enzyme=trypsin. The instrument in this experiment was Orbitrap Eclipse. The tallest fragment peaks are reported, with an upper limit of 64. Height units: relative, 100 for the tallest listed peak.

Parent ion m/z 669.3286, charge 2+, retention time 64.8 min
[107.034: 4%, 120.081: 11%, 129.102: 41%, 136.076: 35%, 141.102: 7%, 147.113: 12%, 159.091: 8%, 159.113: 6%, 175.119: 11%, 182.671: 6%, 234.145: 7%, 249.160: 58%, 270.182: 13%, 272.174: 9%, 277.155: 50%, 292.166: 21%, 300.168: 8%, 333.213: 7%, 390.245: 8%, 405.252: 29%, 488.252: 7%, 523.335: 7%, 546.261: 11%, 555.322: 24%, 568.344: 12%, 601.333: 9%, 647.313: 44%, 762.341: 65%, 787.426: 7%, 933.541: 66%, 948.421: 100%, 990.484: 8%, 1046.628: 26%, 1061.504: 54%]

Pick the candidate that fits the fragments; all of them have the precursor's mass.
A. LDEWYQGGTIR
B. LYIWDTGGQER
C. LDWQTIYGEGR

The answer is B. Matched fragment ions of the b and y series: 1 for A, 7 for B and 1 for C.

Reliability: 99%
Fragment annotation: imm Y 136.076, imm W 159.091, y1 175.119, a2 249.160, b2 277.155, y5 546.261, y6 647.313, y7 762.341, y8 948.421, y9 1061.504